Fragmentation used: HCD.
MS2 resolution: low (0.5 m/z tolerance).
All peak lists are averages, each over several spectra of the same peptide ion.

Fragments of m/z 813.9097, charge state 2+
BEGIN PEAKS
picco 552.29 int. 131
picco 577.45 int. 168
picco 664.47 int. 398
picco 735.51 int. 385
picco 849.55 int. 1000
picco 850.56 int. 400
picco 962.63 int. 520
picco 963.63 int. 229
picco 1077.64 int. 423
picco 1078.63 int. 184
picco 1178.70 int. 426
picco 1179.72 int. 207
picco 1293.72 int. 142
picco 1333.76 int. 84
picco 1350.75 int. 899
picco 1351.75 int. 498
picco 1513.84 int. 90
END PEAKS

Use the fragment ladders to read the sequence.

The 2+ precursor at m/z 813.9097 corresponds to a neutral mass of 1625.805 Da.

y series, read from the C-terminus, starting from water plus a proton (19.018):
y 577.45: +558.43 = an unassigned stretch
y 664.47: +87.02 = S
y 735.51: +71.04 = A
y 849.55: +114.04 = N
y 962.63: +113.08 = L/I
y 1077.64: +115.01 = D
y 1178.70: +101.06 = T
y 1293.72: +115.02 = D
y 1350.75: +57.03 = G
y 1513.84: +163.09 = Y
Difference between MH+ and the last y ion: 112.97 = L/I

What the steps support is LYGDTDLNAS<558.43>; they leave the rest open. L = Leu or Ile.

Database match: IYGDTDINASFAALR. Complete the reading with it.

FAALR accounts for the 558.43 gap (calc. 558.328).
The peptide's calculated mass is 1625.805 Da.

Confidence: high, 99%
Fragment assignments: 849.55 -> y8, 1350.75 -> y13, 962.63 -> y9, 1351.75 -> y13 M+1, 1178.70 -> y11, 1077.64 -> y10, 850.56 -> y8 M+1, 664.47 -> y6, 735.51 -> y7, 963.63 -> y9 M+1, 1179.72 -> y11 M+1, 1078.63 -> y10 M+1, 577.45 -> y5, 1293.72 -> y12, 1513.84 -> y14, 1333.76 -> y13-17